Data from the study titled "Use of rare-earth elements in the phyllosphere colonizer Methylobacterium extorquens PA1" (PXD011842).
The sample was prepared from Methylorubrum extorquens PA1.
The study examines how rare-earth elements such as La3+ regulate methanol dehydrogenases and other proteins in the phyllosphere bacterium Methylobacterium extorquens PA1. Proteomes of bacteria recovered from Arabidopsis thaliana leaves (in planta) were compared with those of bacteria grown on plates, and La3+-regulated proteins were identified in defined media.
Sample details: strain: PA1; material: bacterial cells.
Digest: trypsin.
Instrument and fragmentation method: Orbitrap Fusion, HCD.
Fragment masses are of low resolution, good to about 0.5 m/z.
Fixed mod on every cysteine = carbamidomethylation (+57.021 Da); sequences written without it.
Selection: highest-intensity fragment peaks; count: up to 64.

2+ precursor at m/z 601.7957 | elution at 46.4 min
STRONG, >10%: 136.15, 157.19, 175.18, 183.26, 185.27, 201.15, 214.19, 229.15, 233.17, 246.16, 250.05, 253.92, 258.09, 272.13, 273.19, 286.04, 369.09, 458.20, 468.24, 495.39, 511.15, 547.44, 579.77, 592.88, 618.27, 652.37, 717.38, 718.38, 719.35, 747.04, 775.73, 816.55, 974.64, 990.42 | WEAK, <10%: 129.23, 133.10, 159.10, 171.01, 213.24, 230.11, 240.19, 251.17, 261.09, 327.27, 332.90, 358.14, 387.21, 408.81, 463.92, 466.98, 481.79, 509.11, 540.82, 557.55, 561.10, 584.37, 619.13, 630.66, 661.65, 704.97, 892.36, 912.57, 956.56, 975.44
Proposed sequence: DIGTVVCPDAR
Reliability: confident
Formula: C49H83N15O18S | Monoisotopic mass: 1201.5761 Da | Precursor mass error: +0.6 ppm | Taxon: Methylorubrum extorquens | Observed mass: 1201.577 Da
What each peak is: [(157.19, "y(1)-H2O"), (175.18, "y(1)"), (201.15, "a(2)"), (229.15, "b(2)"), (246.16, "y(2)"), (258.09, "a(3)"), (286.04, "b(3)"), (387.21, "b(4)"), (408.81, "y(7)++"), (458.20, "y(4)"), (468.24, "b(5)-H2O"), (592.88, "prec-H2O++"), (618.27, "y(5)"), (619.13, "y(5) isotope"), (717.38, "y(6)"), (718.38, "y(6) isotope"), (816.55, "y(7)"), (974.64, "y(9)"), (975.44, "y(9) isotope")]